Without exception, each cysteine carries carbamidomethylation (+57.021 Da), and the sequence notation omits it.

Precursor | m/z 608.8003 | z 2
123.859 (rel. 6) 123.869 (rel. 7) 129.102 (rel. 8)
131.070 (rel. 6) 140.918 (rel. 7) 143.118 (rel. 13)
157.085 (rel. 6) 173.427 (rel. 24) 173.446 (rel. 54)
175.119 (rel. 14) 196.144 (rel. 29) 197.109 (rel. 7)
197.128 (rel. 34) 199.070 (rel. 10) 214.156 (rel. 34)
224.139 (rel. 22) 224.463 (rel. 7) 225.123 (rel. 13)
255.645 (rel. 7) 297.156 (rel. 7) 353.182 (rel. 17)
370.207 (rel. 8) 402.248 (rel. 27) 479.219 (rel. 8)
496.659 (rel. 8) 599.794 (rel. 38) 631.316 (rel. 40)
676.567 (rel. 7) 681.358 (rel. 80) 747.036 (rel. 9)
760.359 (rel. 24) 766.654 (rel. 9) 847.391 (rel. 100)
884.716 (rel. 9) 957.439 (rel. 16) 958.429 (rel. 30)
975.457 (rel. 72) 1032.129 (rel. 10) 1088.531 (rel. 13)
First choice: QLQSENDNLR, probability 99%
Modifications: none | Precursor mass error: +1.4 ppm | Bonds covered: 7 of 9 | Protein match: Centrosomal protein of 85 kDa-like (Cep85l, A0A1W2P884) | Position in protein: 605-614 | Species: Mus musculus | Measured neutral mass: 1215.586 Da
Explained peaks: 175.12 (y1 +R); 402.25 (y3 +NL); 631.32 (y5 +ND); 760.36 (y6 +E); 847.39 (y7 +S); 975.46 (y8 +Q); 1088.53 (y9 +L); 370.21 (b3 +QLQ); 957.44 (y8-H2O); 958.43 (y8-NH3); 479.22 (y8-H2O²⁺); 224.14 (b2-H2O); 225.12 (b2-NH3); 353.18 (b3-NH3); 214.16 (a2); 599.79 (p-H2O²⁺)

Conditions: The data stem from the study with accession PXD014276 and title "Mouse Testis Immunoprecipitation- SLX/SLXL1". The sample derives from Mus musculus. Recorded for this sample: material: testis lysate; treatment: SLX/SLXL1 antibody immunoprecipitation. Cleaved with trypsin. Fragmentation used: HCD.